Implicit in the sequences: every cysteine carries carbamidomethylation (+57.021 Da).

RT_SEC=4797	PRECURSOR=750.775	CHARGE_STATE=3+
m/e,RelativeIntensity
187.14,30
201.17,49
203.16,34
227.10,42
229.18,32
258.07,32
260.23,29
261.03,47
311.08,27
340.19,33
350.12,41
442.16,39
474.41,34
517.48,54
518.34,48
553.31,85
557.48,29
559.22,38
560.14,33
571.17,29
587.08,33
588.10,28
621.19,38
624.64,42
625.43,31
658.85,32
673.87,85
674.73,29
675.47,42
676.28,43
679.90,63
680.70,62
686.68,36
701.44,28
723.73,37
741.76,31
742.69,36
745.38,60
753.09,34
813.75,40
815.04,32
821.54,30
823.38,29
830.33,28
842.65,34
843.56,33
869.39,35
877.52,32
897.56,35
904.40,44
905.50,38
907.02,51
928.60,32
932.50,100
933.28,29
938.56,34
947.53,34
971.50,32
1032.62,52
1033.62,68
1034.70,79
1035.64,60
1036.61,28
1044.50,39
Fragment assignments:
947.53	y8
673.87	y12++
723.73	y13++
830.33	y15++
350.12	b3
904.40	b8
821.54	y15-H2O++
Likeliest peptide: LVHLQTLVLN[Deamidated]GNPLLHAQLR [very low]; LVHLQTLVLNGN[Deamidated]PLLHAQLR [very low]
Neutral mass: 2249.303 Da

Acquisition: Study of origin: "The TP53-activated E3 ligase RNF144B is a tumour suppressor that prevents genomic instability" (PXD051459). Organism(s): Mus musculus. The sample: material: oncogene-expressing (E1A, HRas G12V) mouse embryonic fibroblasts; genotype: control shRNA (Renilla); medium: DMEM with 10% FBS. Digestion was done with trypsin. Data were collected with HCD fragmentation on Orbitrap Eclipse. Fragment tolerance: 0.5 m/z.